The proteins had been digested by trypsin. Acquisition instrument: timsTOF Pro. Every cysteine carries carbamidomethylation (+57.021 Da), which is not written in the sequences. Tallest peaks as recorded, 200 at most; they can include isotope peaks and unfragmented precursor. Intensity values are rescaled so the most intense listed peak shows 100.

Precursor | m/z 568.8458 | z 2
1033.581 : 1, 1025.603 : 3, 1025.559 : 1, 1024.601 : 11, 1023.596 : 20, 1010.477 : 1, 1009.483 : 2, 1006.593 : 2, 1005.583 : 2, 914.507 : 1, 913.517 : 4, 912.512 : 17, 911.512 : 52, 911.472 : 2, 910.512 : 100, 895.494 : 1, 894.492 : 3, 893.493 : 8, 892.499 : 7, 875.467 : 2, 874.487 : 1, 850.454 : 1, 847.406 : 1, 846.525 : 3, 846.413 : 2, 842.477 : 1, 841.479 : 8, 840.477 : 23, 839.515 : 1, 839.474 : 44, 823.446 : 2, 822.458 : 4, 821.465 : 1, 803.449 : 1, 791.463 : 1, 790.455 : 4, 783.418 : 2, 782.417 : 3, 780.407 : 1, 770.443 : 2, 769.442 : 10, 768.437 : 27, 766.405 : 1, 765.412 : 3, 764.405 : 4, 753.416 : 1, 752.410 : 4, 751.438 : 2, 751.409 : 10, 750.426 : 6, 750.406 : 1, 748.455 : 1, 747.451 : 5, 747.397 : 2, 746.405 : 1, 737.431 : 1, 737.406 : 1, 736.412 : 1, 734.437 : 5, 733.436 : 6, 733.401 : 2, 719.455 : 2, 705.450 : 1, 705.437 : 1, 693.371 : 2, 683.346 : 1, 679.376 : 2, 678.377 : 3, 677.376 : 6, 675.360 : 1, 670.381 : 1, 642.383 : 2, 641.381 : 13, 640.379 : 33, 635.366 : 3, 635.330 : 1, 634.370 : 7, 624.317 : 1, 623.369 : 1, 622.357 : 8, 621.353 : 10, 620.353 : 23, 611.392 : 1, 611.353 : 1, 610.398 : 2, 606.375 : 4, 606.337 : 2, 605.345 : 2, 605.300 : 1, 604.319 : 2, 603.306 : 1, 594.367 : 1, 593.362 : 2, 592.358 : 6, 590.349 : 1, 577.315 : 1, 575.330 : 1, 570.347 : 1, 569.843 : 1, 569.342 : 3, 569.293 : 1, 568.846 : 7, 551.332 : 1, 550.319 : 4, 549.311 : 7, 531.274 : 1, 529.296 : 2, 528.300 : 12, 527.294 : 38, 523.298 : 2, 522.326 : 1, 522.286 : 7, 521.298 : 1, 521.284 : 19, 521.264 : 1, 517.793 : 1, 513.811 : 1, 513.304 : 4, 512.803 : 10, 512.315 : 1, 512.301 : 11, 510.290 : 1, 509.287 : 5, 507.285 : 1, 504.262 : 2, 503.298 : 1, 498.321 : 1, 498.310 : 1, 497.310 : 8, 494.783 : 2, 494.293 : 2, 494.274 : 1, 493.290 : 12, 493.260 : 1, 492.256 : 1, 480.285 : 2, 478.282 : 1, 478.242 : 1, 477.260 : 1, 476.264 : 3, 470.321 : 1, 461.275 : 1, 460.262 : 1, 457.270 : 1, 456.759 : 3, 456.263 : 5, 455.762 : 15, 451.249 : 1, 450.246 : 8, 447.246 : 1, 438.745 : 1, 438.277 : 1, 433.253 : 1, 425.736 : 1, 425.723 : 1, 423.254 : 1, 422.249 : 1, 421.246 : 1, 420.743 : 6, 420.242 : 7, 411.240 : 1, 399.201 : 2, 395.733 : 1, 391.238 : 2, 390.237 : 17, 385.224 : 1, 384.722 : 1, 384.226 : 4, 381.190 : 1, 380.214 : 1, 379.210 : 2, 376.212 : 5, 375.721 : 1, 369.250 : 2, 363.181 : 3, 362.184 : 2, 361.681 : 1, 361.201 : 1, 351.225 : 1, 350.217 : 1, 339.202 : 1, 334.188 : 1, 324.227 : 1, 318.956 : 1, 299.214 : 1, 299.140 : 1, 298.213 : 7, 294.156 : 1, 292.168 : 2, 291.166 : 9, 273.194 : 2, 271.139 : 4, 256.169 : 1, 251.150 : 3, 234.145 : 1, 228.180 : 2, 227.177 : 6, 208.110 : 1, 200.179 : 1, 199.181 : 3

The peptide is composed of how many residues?
A total of 11 residues.

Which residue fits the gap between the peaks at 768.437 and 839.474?
The step is 71.037; alanine (A) has residue mass 71.037 and matches it.

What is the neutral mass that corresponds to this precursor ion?
1135.677 Da [(m/z − 1.00728) × 2].

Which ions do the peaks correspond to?
* 234.15 = y2+
* 291.17 = y3+
* 390.24 = y4+
* 527.29 = y5+
* 640.38 = y6+
* 768.44 = y7+
* 384.72 = y7++
* 839.47 = y8+
* 420.24 = y8++
* 910.51 = y9+
* 455.76 = y9++
* 1023.60 = y10+
* 512.30 = y10++
* 227.18 = b2+
* 298.21 = b3+
* 369.25 = b4+
* 497.31 = b5+
* 610.40 = b6+
* 747.45 = b7+
* 846.53 = b8+
* 509.29 = y5-H2O+
* 750.43 = y7-H2O+
* 751.41 = y7-NH3+
* 375.72 = y7-H2O++
* 376.21 = y7-NH3++
* 821.47 = y8-H2O+
* 411.24 = y8-H2O++
* 892.50 = y9-H2O+
* 893.49 = y9-NH3+
* 447.25 = y9-NH3++
* 1005.58 = y10-H2O+
* 503.30 = y10-H2O++
* 480.29 = b5-NH3+
* 199.18 = a2+
* 719.46 = a7+
* 568.85 = p++
* 251.15 = internal-LH
* 271.14 = internal-AAQ
* 294.16 = internal-HVG
* 350.22 = internal-LHV
* 379.21 = internal-QLH
* 381.19 = internal-HVGS
* 384.23 = internal-LAAQ
* 450.25 = internal-AQLH
* 228.18 = b2+ isotope
* 292.17 = y3+ isotope
* 299.21 = b3+ isotope
* 380.21 = internal-QLH isotope
* 385.22 = y7++ isotope
* 391.24 = y4+ isotope
* 420.74 = y8++ isotope
* 421.25 = y8++ 2nd isotope
* 451.25 = internal-AQLH isotope
* 456.26 = y9++ isotope
* 498.31 = b5+ isotope
* 510.29 = y5-H2O+ isotope
* 512.80 = y10++ isotope
* 513.30 = y10++ 2nd isotope
* 528.30 = y5+ isotope
* 641.38 = y6+ isotope
* 642.38 = y6+ 2nd isotope
* 748.46 = b7+ isotope
* 752.41 = y7-NH3+ isotope
* 753.42 = y7-NH3+ 2nd isotope
* 769.44 = y7+ isotope
* 770.44 = y7+ 2nd isotope
* 840.48 = y8+ isotope
* 841.48 = y8+ 2nd isotope
* 842.48 = y8+ 3rd isotope
* 894.49 = y9-NH3+ isotope
* 895.49 = y9-NH3+ 2nd isotope
* 911.51 = y9+ isotope
* 912.51 = y9+ 2nd isotope
* 913.52 = y9+ 3rd isotope
* 1006.59 = y10-H2O+ isotope
* 1024.60 = y10+ isotope
* 1025.60 = y10+ 2nd isotope

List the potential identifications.
ILAAQLHVGSK, 99%

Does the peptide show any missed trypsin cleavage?
No missed cleavages.

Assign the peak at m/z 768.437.
m/z 768.437 is labelled y7+, which refers to the last 7 residues (QLHVGSK), charge 1+.

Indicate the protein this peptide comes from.
Small ribosomal subunit protein uS2 (XAT740_LOCUS22214, A0A814UGS8, Adineta ricciae), residues 366 to 376; number of other genes with the same peptide: 11.

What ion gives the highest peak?
The m/z 910.512 peak is y9+, meaning the last 9 residues (AAQLHVGSK), charge 1+.